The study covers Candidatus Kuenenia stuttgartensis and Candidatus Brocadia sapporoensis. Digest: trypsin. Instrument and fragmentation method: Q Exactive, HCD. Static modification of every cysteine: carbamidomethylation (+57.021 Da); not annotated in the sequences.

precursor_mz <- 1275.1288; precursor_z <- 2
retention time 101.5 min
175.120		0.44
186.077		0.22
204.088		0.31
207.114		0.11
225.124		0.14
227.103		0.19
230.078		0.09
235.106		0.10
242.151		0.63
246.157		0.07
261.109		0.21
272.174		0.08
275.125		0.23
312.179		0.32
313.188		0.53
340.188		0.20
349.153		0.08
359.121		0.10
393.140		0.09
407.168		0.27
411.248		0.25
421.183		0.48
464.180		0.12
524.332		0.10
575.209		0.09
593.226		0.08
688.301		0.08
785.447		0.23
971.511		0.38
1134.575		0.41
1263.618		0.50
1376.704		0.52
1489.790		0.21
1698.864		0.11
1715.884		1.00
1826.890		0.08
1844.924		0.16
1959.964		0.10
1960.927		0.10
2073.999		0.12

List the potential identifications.
LQAYNDEPEIIEYGENFIVHR (confidence 99%)

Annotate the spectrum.
1715.884 is y14, 242.151 is b2, 313.188 is b3, 1376.704 is y11, 1263.618 is y10, 175.120 is y1, 1134.575 is y9, 971.511 is y8, 312.179 is y2, 411.248 is y3, 785.447 is y6, 1489.790 is y12, 340.188 is internal PEI, 227.103 is internal EP, 1844.924 is y15, 225.124 is b2-17, 2073.999 is y17, 464.180 is internal AYND, 1698.864 is y14-17, 359.121 is internal NDE, 1959.964 is y16, 524.332 is y4, 230.078 is internal ND, 393.140 is internal YND, 688.301 is b6-17, 349.153 is internal AYN

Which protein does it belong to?
Nitrite oxidoreductase subunit A (narG, Q1PZD8, Kuenenia stuttgartiensis), residues 828 to 848 (other genes whose proteins hold it: 1).

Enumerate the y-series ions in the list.
y1, y2, y3, y4, y6, y8, y9, y10, y11, y12, y14, y15, y16 and y17.

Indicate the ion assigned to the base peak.
That's y14 at m/z 1715.884, in other words the last 14 residues (PEIIEYGENFIVHR), charge 1+.